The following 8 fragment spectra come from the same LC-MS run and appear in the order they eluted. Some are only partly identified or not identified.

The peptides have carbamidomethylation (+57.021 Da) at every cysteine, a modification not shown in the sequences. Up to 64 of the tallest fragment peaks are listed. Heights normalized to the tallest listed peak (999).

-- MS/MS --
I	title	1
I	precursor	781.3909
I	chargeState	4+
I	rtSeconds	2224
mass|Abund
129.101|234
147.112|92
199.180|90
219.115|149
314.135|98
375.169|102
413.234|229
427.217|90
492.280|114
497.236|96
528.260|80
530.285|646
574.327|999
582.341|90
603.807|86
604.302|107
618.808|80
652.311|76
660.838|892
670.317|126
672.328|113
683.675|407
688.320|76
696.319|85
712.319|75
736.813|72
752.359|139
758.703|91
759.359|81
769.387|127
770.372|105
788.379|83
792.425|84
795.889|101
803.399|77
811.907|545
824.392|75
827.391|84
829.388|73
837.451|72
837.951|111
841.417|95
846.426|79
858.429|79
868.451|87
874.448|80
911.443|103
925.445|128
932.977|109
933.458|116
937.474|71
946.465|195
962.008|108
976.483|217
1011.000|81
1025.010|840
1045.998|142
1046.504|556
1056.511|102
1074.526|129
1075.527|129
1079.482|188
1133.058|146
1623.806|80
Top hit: QLGNTSSVANTPSEIPDAHKAEQEDIIEK isolated at M+1 (0.75); alternatively QLGNTSSVAN(deam)TPSEIPDAHKAEQEDIIEK (0.15)
The extra dalton could be deamidation or an isotope peak.
Annotated peaks for the first candidate:
y(1)	147.112
y(7)	874.448
y(9)	1074.526
y(14)^2+	811.907
y(15)^2+	868.451
y(16)^2+	932.977
y(17)^2+	976.483
y(18)^2+	1025.010
y(18)^3+	683.675
y(19)^2+	1075.527
b(7)	688.320
b(9)	858.429
y(1)-H2O	129.101
y(14)-NH3^2+	803.399
b(5)-NH3	497.236
b(7)-H2O	670.317
b(8)-H2O	769.387
b(8)-NH3	770.372
b(9)-NH3	841.417
b(11)-NH3	1056.511
internal PSE	314.135
internal PSEI	427.217

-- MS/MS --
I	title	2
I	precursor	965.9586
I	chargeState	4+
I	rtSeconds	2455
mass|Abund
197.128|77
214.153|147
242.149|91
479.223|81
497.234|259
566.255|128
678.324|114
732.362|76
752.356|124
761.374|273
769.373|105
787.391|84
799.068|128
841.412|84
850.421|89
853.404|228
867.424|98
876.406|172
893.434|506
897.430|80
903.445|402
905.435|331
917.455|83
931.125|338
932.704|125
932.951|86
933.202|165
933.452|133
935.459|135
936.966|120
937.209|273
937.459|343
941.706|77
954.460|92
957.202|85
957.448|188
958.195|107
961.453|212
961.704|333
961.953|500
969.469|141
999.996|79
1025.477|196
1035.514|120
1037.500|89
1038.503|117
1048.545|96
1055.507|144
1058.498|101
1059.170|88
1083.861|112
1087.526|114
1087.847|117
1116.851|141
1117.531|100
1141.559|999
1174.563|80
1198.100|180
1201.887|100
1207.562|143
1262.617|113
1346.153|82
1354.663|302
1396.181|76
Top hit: QLGNTSSVANT(ph)PSEIPDAHKAEQEDIIEKTESVDK (0.85)
Residues whose order the peaks leave open: Q1-L2, G3-S7, A9-T11, P12-S13, P16-D17, H19-K20, A21-I26, E28-K29, T30-K35
Annotated peaks:
y(6)	678.324
y(8)	935.459
y(9)	1048.545
y(15)^2+	867.424
y(17)^2+	999.996
y(18)^2+	1035.514
y(20)^2+	1141.559
y(20)^3+	761.374
y(21)^2+	1198.100
y(21)^3+	799.068
y(22)^2+	1262.617
y(24)^2+	1354.663
y(24)^3+	903.445
y(27)^3+	1025.477
y(28)^3+	1058.498
b(2)	242.149
b(8)	787.391
y(8)-H2O	917.455
y(24)-NH3^2+	1346.153
y(25)-H3PO4^2+	1396.181
b(5)-NH3	497.234
b(8)-H2O	769.373
b(9)-NH3	841.412
b(10)-H2O	954.460
b(11)-H3PO4	1055.507
a(2)	214.153
parent-H2O^4+	961.453
parent-NH3^4+	961.704
parent-NH3^4+ 13C	961.953

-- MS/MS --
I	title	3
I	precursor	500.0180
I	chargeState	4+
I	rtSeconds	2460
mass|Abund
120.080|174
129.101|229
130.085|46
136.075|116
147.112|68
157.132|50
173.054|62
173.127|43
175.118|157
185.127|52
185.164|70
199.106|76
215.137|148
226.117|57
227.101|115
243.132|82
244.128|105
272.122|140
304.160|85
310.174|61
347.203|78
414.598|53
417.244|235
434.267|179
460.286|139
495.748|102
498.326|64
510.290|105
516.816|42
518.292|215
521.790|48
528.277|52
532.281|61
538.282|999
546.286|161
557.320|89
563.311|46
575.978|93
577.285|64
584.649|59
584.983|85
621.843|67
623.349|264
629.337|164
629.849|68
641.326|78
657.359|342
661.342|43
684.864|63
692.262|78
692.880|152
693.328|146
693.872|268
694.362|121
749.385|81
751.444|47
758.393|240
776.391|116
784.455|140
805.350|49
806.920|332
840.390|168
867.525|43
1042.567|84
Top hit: N(deam)GVIPEESKGSFKYITAR (0.90)
Residues whose order the peaks leave open: N1-G2, E7-K9, G10-F12, T16-A17
Annotated peaks:
y(1)	175.118
y(3)	347.203
y(4)	460.286
y(5)	623.349
y(6)	751.444
y(9)	1042.567
y(9)^2+	521.790
y(12)^2+	693.872
y(13)^2+	758.393
y(14)^2+	806.920
y(14)^3+	538.282
y(15)^3+	575.978
b(2)	173.054
b(3)	272.122
y(12)-H2O^2+	684.864
y(13)-H2O^2+	749.385
a(3)	244.128
internal PE-CO	199.106
internal IT	215.137
internal PE	227.101
immonium F	120.080
immonium Y	136.075

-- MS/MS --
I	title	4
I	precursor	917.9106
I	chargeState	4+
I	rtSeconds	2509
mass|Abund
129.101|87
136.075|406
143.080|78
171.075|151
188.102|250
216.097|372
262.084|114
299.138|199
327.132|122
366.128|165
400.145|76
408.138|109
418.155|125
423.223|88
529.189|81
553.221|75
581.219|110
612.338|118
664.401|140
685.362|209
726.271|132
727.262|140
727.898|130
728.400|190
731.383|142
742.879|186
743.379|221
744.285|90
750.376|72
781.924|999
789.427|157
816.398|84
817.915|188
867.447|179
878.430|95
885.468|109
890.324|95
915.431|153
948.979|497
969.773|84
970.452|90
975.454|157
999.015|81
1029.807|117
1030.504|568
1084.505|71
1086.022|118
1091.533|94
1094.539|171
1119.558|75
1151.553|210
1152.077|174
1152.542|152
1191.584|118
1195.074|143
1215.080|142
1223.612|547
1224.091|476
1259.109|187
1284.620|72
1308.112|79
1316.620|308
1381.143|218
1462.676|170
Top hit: NTSDYYYEDAGSNQYYVTQHDKM(ox)VDKIFEK isolated at M+1 (0.99)
Residues whose order the peaks leave open: N1-T2, S3-D4, A10-G11, T18-D25, K26-I27, F28-K30
Annotated peaks:
y(3)	423.223
y(5)	664.401
y(13)^2+	817.915
y(14)^2+	867.447
y(15)^2+	948.979
y(16)^2+	1030.504
y(17)^2+	1094.539
y(18)^2+	1151.553
y(19)^2+	1195.074
y(21)^2+	1259.109
y(22)^2+	1316.620
y(23)^2+	1381.143
y(24)^2+	1462.676
y(24)^3+	975.454
y(25)^3+	1029.807
b(2)	216.097
b(4)	418.155
b(5)	581.219
b(6)	744.285
y(1)-H2O	129.101
y(17)-NH3^2+	1086.022
y(18)-CH4SO^2+	1119.558
y(20)-NH3^2+	1215.080
y(22)-CH4SO^2+	1284.620
y(22)-NH3^2+	1308.112
b(4)-H2O	400.145
b(6)-H2O	726.271
b(6)-NH3	727.262
b(7)-NH3	890.324
a(2)	188.102
a(5)	553.221
internal YY-CO	299.138
internal YY	327.132
internal SDY	366.128
internal YED	408.138
internal SDYY	529.189
immonium Y	136.075

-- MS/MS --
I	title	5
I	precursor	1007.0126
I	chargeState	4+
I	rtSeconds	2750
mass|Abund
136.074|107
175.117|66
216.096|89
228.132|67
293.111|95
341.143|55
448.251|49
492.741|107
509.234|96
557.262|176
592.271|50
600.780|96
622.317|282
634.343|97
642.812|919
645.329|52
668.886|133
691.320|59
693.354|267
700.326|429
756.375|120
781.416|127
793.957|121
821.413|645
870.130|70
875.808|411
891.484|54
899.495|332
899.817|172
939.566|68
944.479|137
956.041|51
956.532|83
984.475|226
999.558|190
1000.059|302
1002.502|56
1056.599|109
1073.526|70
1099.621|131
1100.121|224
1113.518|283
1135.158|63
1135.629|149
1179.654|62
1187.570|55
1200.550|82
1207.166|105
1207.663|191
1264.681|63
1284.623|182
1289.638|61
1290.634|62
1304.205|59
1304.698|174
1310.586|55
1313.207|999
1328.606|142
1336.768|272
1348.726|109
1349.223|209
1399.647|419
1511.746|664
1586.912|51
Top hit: HEELLAQYESQAPDGSASISLPNHIPSVNPSNKPIKR isolated at M+1 (0.95)
Residues whose order the peaks leave open: H1-L4, G15-A17, S18-I19, L21-N23, H24-I25, P26-N29, P30-K36
Annotated peaks:
y(1)	175.117
y(8)	939.566
y(12)	1336.768
y(12)^2+	668.886
y(14)	1586.912
y(14)^2+	793.957
y(17)^2+	956.041
y(18)^2+	999.558
y(20)^2+	1099.621
y(23)^2+	1207.166
y(24)^2+	1264.681
y(25)^2+	1313.207
y(25)^3+	875.808
y(26)^2+	1348.726
b(4)	509.234
b(5)	622.317
b(6)	693.354
b(7)	821.413
b(8)	984.475
b(8)^2+	492.741
b(9)	1113.518
b(9)^2+	557.262
b(10)	1200.550
b(10)^2+	600.780
b(11)	1328.606
b(12)	1399.647
b(12)^2+	700.326
y(25)-H2O^2+	1304.205
y(25)-NH3^2+	1304.698
b(10)-NH3^2+	592.271
b(11)-H2O	1310.586
b(12)-H2O^2+	691.320
parent-NH3^4+	1002.502
internal SQ	216.096
internal YE	293.111
internal APDG	341.143
immonium Y	136.074
y(18)^2+ 13C	1000.059
y(20)^2+ 13C	1100.121
y(23)^2+ 13C	1207.663
y(26)^2+ 13C	1349.223

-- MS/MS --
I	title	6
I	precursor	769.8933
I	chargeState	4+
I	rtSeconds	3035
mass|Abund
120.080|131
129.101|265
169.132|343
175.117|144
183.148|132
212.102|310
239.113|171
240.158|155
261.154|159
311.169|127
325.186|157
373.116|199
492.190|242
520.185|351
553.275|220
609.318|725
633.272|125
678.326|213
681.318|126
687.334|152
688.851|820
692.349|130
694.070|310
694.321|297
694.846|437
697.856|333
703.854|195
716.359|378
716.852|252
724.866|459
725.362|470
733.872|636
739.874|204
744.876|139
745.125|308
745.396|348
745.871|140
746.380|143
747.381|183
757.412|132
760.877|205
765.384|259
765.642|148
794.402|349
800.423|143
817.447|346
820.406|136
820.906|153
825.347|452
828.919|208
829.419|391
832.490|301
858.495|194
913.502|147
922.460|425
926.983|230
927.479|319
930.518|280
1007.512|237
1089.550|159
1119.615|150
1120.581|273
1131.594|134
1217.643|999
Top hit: VPNPNFLGNCNIKDFKPPYIYSHVNK isolated at M+1 (0.55); alternatively VPNPN(deam)FLGNCNIKDFKPPYIYSHVNK (0.10); alternatively VPNPNFLGN(deam)CNIKDFKPPYIYSHVNK (0.10); alternatively VPNPNFLGNCN(deam)IKDFKPPYIYSHVNK (0.10)
The extra dalton could be deamidation or an isotope peak.
Annotated peaks for the first candidate:
y(2)	261.154
y(6)	747.381
y(9)	1120.581
y(10)	1217.643
y(10)^2+	609.318
y(18)^3+	746.380
y(19)^3+	765.384
y(23)^3+	922.460
y(25)^4+	744.876
b(3)	311.169
y(1)-H2O	129.101
a(2)	169.132
immonium F	120.080
y(25)^4+ 13C	745.125

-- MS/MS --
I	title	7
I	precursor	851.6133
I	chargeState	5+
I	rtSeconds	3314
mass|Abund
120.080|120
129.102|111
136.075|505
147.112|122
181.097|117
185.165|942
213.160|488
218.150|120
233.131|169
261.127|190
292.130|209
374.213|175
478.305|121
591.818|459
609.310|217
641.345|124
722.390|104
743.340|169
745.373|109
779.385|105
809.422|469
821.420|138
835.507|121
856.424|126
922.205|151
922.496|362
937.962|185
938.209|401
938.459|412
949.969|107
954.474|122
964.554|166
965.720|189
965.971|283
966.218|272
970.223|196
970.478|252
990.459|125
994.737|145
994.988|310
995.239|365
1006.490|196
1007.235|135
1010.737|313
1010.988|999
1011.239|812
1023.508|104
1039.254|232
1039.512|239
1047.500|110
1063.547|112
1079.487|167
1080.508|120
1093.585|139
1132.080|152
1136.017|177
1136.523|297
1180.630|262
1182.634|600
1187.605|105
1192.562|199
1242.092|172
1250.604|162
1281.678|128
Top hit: VLYQSNATHDEDEFIVQHDQILVM(ox)ETSEEQTKFLAK isolated at M+2 (0.80); alternatively VLYQSN(deam)ATHDEDEFIVQHDQILVM(ox)ETSEEQTKFLAK isolated at M+1 (0.05)
The extra dalton could be deamidation or an isotope peak.
Annotated peaks for the first candidate:
y(1)	147.112
y(2)	218.150
y(4)	478.305
y(7)	835.507
y(8)	964.554
y(9)	1093.585
y(10)	1180.630
y(11)	1281.678
y(11)^2+	641.345
y(13)^2+	779.385
y(18)^2+	1063.547
y(19)^2+	1132.080
b(2)	213.160
b(21)^2+	1242.092
y(1)-H2O	129.102
y(20)-NH3^2+	1187.605
a(2)	185.165
immonium F	120.080
immonium Y	136.075

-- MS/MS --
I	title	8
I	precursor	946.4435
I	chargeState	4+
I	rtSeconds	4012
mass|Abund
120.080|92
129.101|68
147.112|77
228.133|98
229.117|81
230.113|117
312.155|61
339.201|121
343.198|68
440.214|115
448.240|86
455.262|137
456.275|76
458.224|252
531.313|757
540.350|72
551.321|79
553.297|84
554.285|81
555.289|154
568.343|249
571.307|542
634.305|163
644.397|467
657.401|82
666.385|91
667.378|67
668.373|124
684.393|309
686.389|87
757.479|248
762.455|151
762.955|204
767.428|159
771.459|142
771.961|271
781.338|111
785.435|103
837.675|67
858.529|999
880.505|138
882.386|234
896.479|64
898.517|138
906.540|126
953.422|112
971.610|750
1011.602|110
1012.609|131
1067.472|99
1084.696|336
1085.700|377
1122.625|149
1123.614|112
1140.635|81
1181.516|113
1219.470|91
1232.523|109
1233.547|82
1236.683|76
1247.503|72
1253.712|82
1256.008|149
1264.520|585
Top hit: LNLNLPLQFSLPN(deam)GDNSTTTNTDQNNATM(ox)GEETAK isolated at M+2 (0.65); alternatively LNLNLPLQFSLPNGDNSTTTN(deam)TDQNNATM(ox)GEETAK isolated at M+2 (0.10); alternatively LNLNLPLQFSLPNGDN(deam)STTTNTDQNNATM(ox)GEETAK isolated at M+2 (0.10)
Annotated peaks for the first candidate:
y(1)	147.112
y(4)	448.240
y(6)	634.305
y(7)	781.338
y(8)	882.386
y(9)	953.422
y(10)	1067.472
y(11)	1181.516
y(24)^2+	1264.520
b(2)	228.133
b(4)	455.262
b(5)	568.343
b(8)	906.540
b(10)	1140.635
b(11)	1253.712
y(1)-H2O	129.101
y(24)-CH4SO^2+	1232.523
y(24)-NH3^2+	1256.008
b(5)-NH3	551.321
b(10)-H2O	1122.625
b(10)-NH3	1123.614
b(11)-NH3	1236.683
a(5)	540.350
internal PLQ	339.201
internal PLQFSL	686.389
immonium F	120.080

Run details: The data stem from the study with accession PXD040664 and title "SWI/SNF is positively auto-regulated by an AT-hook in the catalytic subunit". Biological source: Saccharomyces cerevisiae. Sample conditions: material: purified SWI/SNF complex bound to nucleosomes; treatment: BS3 crosslinking; dose: 115 uM BS3; time: 2 h crosslinking. Proteolytic enzyme: trypsin. Spectra were acquired by HCD fragmentation; the instrument was LTQ Orbitrap Elite.